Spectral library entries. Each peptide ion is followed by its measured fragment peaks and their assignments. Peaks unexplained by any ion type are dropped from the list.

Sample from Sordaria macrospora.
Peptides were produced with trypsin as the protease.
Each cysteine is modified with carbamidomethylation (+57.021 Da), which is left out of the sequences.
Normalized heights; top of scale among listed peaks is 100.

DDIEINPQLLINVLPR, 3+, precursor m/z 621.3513
203.06 : 15 [a2]
226.12 : 54 [int PQ]
272.17 : 17 [y2]
340.16 : 12 [int NPQ]
344.14 : 24 [b3]
385.26 : 41 [y3]
473.19 : 18 [b4]
484.32 : 12 [y4]
598.37 : 75 [y5]
711.45 : 100 [y6]
824.53 : 93 [y7]
937.61 : 78 [y8]
Confidence: very high

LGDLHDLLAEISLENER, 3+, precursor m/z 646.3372
173.09 : 2 [int AE-CO]
173.13 : 11 [int IS-CO]
175.12 : 11 [y1]
185.13 : 2 [int LA]
201.09 : 7 [int AE]
201.12 : 6 [int IS]
229.12 : 3 [int DL]
418.20 : 18 [y3]
529.23 : 4 [y4-H2O]
547.24 : 48 [y4]
651.31 : 13 [b6]
660.33 : 24 [y5]
730.34 : 3 [y6-NH3]
747.36 : 100 [y6]
764.39 : 21 [b7]
860.44 : 31 [y7]
877.46 : 28 [b8]
948.51 : 19 [b9]
989.48 : 5 [y8]
1060.53 : 3 [y9]
1077.55 : 24 [b10]
Confidence: very high

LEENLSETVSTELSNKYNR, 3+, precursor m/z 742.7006
173.13 : 6 [int LS-CO]
175.12 : 6 [y1]
183.11 : 4 [int LS-H2O]
200.14 : 8 [int NL-CO]
201.12 : 5 [int LS]
213.09 : 3 [int ET-H2O]
215.14 : 84 [a2]
217.08 : 8 [int SE]
226.08 : 7 [int EN-H2O]
228.13 : 6 [int NL]
231.10 : 3 [int ET]
241.08 : 7 [int EE-H2O]
243.13 : 69 [b2]
244.09 : 17 [int EN]
259.09 : 5 [int EE]
289.16 : 6 [y2]
300.12 : 12 [int SET-H2O]
318.13 : 10 [int SET]
339.16 : 6 [int ENL-H2O]
355.12 : 12 [int EEN-H2O]
357.18 : 3 [int ENL]
372.18 : 10 [b3]
373.13 : 3 [int EEN]
452.22 : 17 [y3]
468.21 : 4 [b4-H2O]
469.20 : 6 [b4-NH3]
486.22 : 15 [b4]
580.32 : 7 [y4]
599.30 : 3 [b5]
694.36 : 8 [y5]
762.36 : 3 [y13-NH3^2]
764.38 : 3 [y6-NH3]
781.39 : 37 [y6]
805.89 : 3 [y14-NH3^2]
814.39 : 5 [y14^2]
894.48 : 29 [y7]
983.97 : 3 [y17-NH3^2]
1023.52 : 30 [y8]
1107.54 : 3 [y9-NH3]
1124.57 : 27 [y9]
1194.57 : 7 [y10-NH3]
1211.60 : 100 [y10]
1411.70 : 20 [y12]
1540.76 : 15 [y13]
1628.78 : 9 [b15-H2O]
1854.91 : 9 [y16]
Confidence: very high

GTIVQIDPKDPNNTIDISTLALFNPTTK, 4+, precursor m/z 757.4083
215.14 : 4 [int TI]
226.16 : 5 [int PK]
228.13 : 9 [int VQ]
229.12 : 5 [int ID]
248.16 : 7 [y2]
254.15 : 39 [b3-H2O]
262.12 : 4 [int FN]
272.16 : 19 [b3]
341.22 : 4 [int IVQ]
343.23 : 6 [a4]
357.18 : 5 [int QID]
371.23 : 16 [b4]
428.25 : 9 [y4-H2O]
446.26 : 49 [y4]
456.25 : 3 [int VQID]
481.28 : 5 [b5-H2O]
499.29 : 9 [b5]
543.28 : 6 [y5-NH3]
560.30 : 30 [y5]
594.36 : 5 [b6-H2O]
655.31 : 5 [int PNNTID]
707.37 : 100 [y6]
727.40 : 11 [b7]
820.46 : 70 [y7]
891.49 : 80 [y8]
952.98 : 4 [b18-NH3^2]
1004.58 : 18 [y9]
1067.56 : 8 [b10]
1105.63 : 8 [y10]
1475.75 : 5 [b14-H2O]
1476.75 : 8 [b14-H2O 13C]
1493.75 : 13 [b14]
1588.82 : 5 [b15-H2O]
1703.86 : 6 [b16-H2O]
1704.86 : 9 [b16-H2O 13C]
1721.87 : 30 [b16]
1834.94 : 11 [b17]
Confidence: very high

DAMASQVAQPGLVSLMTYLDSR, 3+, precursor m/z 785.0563
173.13 : 4 [int SL-CO]
175.12 : 5 [y1]
187.07 : 12 [b2]
200.10 : 5 [int AQ]
201.12 : 4 [int SL]
203.08 : 2 [int AM]
216.10 : 8 [int SQ]
262.15 : 59 [y2]
268.17 : 19 [int PGL]
287.14 : 3 [int ASQ]
299.17 : 5 [int QVA]
315.17 : 5 [int SQV]
318.11 : 31 [b3]
367.23 : 11 [int PGLV]
377.18 : 11 [y3]
386.20 : 7 [int ASQV]
389.15 : 15 [b4]
454.26 : 5 [int PGLVS]
476.18 : 8 [b5]
490.26 : 16 [y4]
604.24 : 11 [b6]
653.33 : 33 [y5]
685.29 : 9 [b7-H2O]
703.31 : 32 [b7]
754.37 : 67 [y6]
756.34 : 5 [b8-H2O]
774.34 : 14 [b8]
867.40 : 6 [y7-H2O]
884.39 : 4 [b9-H2O]
885.41 : 99 [y7]
902.40 : 24 [b9]
998.49 : 30 [y8]
1056.48 : 7 [b11]
1067.53 : 6 [y9-H2O]
1085.53 : 100 [y9]
1184.60 : 41 [y10]
1433.74 : 2 [y13-H2O]
1434.73 : 5 [y13-NH3]
1451.75 : 36 [y13]
Confidence: very high